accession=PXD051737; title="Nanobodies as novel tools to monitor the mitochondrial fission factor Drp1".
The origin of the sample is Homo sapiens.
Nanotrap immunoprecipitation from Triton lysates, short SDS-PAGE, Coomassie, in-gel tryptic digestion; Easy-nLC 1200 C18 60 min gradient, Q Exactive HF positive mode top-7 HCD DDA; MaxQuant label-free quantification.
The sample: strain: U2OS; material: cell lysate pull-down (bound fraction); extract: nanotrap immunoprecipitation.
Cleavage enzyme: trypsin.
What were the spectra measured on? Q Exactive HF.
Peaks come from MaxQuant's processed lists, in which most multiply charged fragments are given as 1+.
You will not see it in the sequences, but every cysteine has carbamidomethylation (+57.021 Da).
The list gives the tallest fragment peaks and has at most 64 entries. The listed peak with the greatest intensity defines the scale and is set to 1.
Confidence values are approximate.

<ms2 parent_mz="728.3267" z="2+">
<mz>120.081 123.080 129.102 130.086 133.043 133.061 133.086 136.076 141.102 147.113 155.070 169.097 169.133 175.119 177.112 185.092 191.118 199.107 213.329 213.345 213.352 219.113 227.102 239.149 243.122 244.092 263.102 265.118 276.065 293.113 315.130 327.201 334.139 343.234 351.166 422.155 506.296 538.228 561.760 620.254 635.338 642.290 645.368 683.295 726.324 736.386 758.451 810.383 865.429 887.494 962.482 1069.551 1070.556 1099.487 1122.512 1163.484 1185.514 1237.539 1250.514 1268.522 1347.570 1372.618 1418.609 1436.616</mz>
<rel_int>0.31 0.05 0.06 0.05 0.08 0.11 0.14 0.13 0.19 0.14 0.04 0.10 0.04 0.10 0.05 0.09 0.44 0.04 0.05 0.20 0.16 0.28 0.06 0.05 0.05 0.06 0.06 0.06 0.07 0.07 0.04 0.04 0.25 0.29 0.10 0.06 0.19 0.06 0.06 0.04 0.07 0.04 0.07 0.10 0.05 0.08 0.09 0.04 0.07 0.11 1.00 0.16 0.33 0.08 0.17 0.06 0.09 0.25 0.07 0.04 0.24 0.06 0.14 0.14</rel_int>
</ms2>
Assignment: AFDCPETEYPVK - 99%
Cleavages seen: 9 of 11; Precursor neutral mass: 1454.639 Da; Residues the ladder does not order: A1-F2, P10-V11
Assigned peaks: 962.482 is y(8) | 191.118 is a(2) | 120.081 is F immonium | 343.234 is y(3) | 219.113 is b(2) | 1237.539 is y(10) | 334.139 is b(3) | 506.296 is y(4) | 1122.512 is y(9) | 147.113 is y(1) | 136.076 is Y immonium | 736.386 is y(6) | 133.043 is C(cam) immonium | 276.065 is internal-DC | 865.429 is y(7) | 293.113 is internal-EY | 635.338 is y(5) | 227.102 is internal-PE | 265.118 is internal-EY-CO | 561.760 is y(9)++ | 129.102 is y(1)-H2O | 263.102 is internal-FD | 130.086 is y(1)-NH3 | 620.254 is internal-PETEY | 199.107 is internal-PE-CO